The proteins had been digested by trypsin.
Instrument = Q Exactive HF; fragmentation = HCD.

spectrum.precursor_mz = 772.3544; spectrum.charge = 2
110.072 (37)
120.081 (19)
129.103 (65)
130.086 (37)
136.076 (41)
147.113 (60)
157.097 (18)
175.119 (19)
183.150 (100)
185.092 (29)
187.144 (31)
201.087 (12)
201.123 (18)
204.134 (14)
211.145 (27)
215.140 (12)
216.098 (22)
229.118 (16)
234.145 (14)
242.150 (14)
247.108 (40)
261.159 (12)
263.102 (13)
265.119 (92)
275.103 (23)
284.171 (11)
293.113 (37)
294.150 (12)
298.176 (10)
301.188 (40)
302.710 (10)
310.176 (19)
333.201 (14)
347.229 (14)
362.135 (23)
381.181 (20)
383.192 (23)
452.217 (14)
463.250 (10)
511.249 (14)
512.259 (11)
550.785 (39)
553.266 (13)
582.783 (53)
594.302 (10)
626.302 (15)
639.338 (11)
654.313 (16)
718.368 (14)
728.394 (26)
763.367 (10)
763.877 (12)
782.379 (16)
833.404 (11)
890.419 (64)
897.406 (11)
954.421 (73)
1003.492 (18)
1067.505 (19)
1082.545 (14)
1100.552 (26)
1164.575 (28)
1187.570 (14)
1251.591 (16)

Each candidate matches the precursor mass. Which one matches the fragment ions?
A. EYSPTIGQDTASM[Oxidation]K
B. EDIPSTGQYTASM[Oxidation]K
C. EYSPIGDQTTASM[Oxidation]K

Final answer: C, EYSPIGDQTTASM[Oxidation]K.

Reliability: high
Peak labels:
m/z 147.113: y1
m/z 294.150: y2
m/z 381.181: y3
m/z 452.217: y4
m/z 553.266: y5
m/z 654.313: y6
m/z 782.379: y7
m/z 897.406: y8
m/z 954.421: y9
m/z 1067.505: y10
m/z 582.783: y11^2+
m/z 1251.591: y12
m/z 626.302: y12^2+
m/z 293.113: b2
m/z 129.103: y1-18
m/z 130.086: y1-17
m/z 833.404: y8-64
m/z 890.419: y9-64
m/z 550.785: y11-64^2+
m/z 594.302: y12-64^2+
m/z 275.103: b2-18
m/z 362.135: b3-18
m/z 265.119: a2
m/z 298.176: int SPI
m/z 383.192: int PIGD
m/z 511.249: int PIGDQ
m/z 136.076: imm. Y